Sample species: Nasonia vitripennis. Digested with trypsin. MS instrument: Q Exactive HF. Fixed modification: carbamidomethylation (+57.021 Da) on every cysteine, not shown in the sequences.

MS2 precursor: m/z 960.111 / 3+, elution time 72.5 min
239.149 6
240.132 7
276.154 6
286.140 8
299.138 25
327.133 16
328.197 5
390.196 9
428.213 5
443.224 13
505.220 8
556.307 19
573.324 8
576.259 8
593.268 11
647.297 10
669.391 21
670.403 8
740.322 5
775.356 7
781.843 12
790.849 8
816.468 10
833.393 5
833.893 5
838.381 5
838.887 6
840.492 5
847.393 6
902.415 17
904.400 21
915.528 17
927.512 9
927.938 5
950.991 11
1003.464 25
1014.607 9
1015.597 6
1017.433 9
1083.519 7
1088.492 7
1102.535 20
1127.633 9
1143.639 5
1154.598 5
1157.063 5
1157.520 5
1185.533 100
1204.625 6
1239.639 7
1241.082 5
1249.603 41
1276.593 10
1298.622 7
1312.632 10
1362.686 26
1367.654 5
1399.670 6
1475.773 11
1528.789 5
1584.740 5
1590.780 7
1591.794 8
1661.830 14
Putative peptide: YYAGWCDKIHGQTIPADGGFFSMTR
Assignment confidence: high
PTMs: only the fixed ones
Theoretical neutral mass: 2877.3003 Da
Explained intensity: 36%
Cleavages seen: 10 of 24
Observed mass: 2877.311 Da
Residues whose order the peaks leave open: G4-I9, G11-Q12, G18-R25
Annotated peaks: {"299.138": "a2", "327.133": "b2", "593.268": "y11++", "740.322": "b12++", "781.843": "b13-H2O++", "790.849": "b13++", "838.381": "b14-H2O++", "838.887": "b14-NH3++", "847.393": "b14++", "902.415": "y8", "1017.433": "y9", "1088.492": "y10", "1157.520": "b9", "1185.533": "y11", "1241.082": "y22++", "1276.593": "y23++", "1298.622": "y12", "1399.670": "y13", "1584.740": "y15"}
Another precursor seems to contribute: KQADIIFVVEQAADNEK, 2+, precursor 959.50. Ions: y2 276.154, b3 328.197, y3 390.196, b4 443.224, y4 505.220, b5 556.307, y5 576.259, y6 647.297, b6 669.391, y7 775.356, y8 904.400, b8 915.528, y9 1003.464, y10 1102.535, b10 1143.639, y11 1249.603, y12 1362.686, y13 1475.773, b14 1528.789, y15 1661.830